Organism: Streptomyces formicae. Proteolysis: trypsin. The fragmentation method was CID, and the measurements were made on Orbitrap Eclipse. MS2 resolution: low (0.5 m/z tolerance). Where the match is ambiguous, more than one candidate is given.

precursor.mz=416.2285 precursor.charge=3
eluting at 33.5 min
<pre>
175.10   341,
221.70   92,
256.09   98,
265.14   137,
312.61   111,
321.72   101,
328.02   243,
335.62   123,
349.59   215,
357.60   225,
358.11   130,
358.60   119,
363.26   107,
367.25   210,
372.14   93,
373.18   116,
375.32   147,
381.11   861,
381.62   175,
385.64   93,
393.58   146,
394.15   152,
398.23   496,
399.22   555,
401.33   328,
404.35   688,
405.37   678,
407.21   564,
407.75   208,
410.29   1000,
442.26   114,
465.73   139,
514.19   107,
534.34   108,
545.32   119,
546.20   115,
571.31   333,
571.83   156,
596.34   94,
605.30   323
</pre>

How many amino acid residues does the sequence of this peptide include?
Number of residues: 8.

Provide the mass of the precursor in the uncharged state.
First m/z − 1.00728, then × 3: 1245.664 Da.

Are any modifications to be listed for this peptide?
Yes, modified as follows: a TMTpro tag on the N-terminus.

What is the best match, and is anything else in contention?
[+304.2071]-HSLTEAER (confident)

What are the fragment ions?
175.10 (y1+), 221.70 (b1++), 265.14 (b2++), 321.72 (b3++), 372.14 (b4++), 375.32 (y3+), 410.29 (precursor-H2O+++), 442.26 (b1+), 605.30 (y5+)